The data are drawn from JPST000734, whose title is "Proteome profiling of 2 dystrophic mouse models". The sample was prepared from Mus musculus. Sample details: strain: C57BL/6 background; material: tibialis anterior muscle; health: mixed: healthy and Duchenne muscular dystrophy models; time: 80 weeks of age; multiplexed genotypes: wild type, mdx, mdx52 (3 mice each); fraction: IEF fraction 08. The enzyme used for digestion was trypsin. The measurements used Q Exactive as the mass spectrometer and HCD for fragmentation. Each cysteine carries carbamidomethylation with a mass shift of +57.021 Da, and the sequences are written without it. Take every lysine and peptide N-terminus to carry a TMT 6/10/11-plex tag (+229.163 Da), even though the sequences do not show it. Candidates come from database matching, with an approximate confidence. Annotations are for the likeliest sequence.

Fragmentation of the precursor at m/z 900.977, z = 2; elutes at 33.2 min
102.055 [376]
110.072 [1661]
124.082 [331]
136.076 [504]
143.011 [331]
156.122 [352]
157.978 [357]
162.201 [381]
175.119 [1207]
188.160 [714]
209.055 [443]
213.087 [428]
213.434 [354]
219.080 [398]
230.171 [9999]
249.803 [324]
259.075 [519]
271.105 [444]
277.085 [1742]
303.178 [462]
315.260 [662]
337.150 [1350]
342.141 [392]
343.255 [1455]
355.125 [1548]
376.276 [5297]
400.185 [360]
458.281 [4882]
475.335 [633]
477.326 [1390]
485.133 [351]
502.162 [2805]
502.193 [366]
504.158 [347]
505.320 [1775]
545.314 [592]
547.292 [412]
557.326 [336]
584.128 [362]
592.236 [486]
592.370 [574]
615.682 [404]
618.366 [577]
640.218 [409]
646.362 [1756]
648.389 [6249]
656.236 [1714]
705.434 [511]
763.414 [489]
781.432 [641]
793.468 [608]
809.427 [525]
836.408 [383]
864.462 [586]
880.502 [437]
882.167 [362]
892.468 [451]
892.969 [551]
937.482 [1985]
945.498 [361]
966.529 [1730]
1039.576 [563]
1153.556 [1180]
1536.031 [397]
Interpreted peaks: y1 +K at 376.276, y2 +T at 477.326, y4 +GN at 648.389, y5 +N[+0.9840] at 763.414, y6 +T at 864.462, b1 +L at 343.255, b2 +D at 458.281, b3 +S at 545.314, b4 +T at 646.362, b5 +Y at 809.427, b6 +Q at 937.482, b8 +TN[+0.9840] at 1153.556, a1 at 315.260, a4 at 618.366, a5 at 781.432, parent-NH3^2 at 892.468, imm Y at 136.076, tag ion at 230.171, parent-NH3^2+i at 892.969
Rank 1: LDSTYQTN[+0.9840]GNTK, confident
Mods: deamidation on N8 | Molecular formula: C71[13C]8H127N17[15N]2O28 | Monoisotopic mass: 1799.9307 Da | Cleavages seen: 10 of 11 | Protein: Torsin-1A-interacting protein 1 (Tor1aip1, Q921T2) | Protein positions: 204-215 | Protein's organism: Mus musculus | Precursor neutral mass: 1799.939 Da